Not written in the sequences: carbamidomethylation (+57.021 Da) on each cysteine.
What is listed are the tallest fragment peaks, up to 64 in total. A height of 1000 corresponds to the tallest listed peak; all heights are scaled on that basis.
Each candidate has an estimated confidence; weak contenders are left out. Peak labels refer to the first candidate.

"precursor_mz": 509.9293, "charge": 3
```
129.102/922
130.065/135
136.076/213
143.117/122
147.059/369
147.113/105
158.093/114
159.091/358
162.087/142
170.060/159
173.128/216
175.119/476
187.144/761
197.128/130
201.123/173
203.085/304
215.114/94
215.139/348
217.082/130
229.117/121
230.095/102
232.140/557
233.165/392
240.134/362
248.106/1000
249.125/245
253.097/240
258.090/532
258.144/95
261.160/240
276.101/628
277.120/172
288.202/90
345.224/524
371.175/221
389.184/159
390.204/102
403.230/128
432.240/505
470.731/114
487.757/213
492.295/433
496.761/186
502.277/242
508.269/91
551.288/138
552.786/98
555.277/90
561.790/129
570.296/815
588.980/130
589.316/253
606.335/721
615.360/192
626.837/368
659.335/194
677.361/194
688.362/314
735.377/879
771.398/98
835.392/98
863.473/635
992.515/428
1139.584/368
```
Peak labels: y1 +R = 175.119, y2 +G = 232.140, y3 +I = 345.224, y4 +F = 492.295, y5 +N = 606.335, y6 +E = 735.377, y7 +K = 863.473, y7++ = 432.240, y8 +E = 992.515, y8++ = 496.761, y9 +F = 1139.584, y9++ = 570.296, y10++ +I = 626.837, y11++ +T = 677.361, b2 +[+43.0058]-MT = 276.101, b3 +I = 389.184, y1-NH3 = 158.093, y2-NH3 = 215.114, y8-H2O++ = 487.757, b2-H2O = 258.090, b3-H2O = 371.175, a1 = 147.059, a2 = 248.106, internal TI-CO = 187.144, internal TI-H2O = 197.128, internal TI = 215.139, internal IF-CO = 233.165, internal EK-H2O = 240.134, internal FE-CO = 249.125, internal EK = 258.144, internal IF = 261.160, internal FE = 277.120, internal IFE = 390.204
Best match: [+43.0058]-MTIFEKENFIGR 0.85
PTMs: carbamylation on the N-terminus
Error: +7.1 ppm
Matched intensity: 69%
Precursor neutral mass: 1526.766 Da

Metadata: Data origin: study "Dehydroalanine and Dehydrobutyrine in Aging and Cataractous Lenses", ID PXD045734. Sample origin: Homo sapiens. Lens regions homogenized and split into water-soluble, urea-soluble and urea-insoluble fractions; reduced, alkylated, trypsin-digested, STAGE-tip cleaned; nanoLC C18 90-min gradient, Q Exactive Plus, data-dependent HCD MS/MS. Conditions of this sample: material: lens fiber cells; extract: urea-insoluble fraction; lens region: outer nucleus. Enzyme: trypsin. The technique used to fragment the peptides was HCD.